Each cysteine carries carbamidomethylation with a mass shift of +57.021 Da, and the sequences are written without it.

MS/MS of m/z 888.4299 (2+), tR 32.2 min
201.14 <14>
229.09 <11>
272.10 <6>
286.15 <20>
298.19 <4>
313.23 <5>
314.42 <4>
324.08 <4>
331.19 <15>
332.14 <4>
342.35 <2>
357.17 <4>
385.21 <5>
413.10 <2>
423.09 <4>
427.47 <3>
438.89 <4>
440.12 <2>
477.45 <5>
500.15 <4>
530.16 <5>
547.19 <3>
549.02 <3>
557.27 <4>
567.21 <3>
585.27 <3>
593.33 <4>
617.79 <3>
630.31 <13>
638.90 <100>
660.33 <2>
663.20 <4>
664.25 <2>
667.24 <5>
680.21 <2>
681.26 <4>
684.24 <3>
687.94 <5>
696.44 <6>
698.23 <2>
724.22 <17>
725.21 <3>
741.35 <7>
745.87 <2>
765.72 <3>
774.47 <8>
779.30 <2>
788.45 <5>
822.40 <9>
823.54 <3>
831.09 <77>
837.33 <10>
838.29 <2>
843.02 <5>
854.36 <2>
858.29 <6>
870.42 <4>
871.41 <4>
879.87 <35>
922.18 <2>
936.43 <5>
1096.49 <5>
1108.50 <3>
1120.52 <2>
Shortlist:
1) DLGVDYCVIGHSERR	99%
Mods: only the fixed ones | Chemical formula: C74H118N24O25S | Error: +1.8 ppm | Intensity explained: 72% | From protein: Triosephosphate isomerase (tpiA, P27876) | Protein's organism: Bacillus subtilis | Observed mass: 1774.845 Da
Peak assignments:
a2 201.14
b2 229.09
b3 286.15
y2-H2O 313.23
y2 331.19
a4 357.17
b4 385.21
b5 500.15
y4 547.19
y9++ 557.27
y10++ 638.90
b6 663.20
b6 13C 664.25
y5 684.24
y6-NH3 724.22
y6-NH3 13C 725.21
y6 741.35
y12++ 745.87
y13++ 774.47
y14-H2O++ or y14-NH3++ 822.40
y14++ 831.09
y7-NH3 837.33
y7-NH3 13C 838.29
y7 854.36
parent-H2O++ 879.87
y9-NH3 1096.49

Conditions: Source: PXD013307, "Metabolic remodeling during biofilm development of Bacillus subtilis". Species: Bacillus subtilis subsp. subtilis NCIB 3610 = ATCC 6051 = DSM 10. The sample: strain: NCIB 3610; material: pellicle biofilm cells; time: 28 h. Cleavage enzyme: trypsin. MS/MS fragmentation: HCD. Fragments were measured at unit resolution, so match them within 0.5 m/z.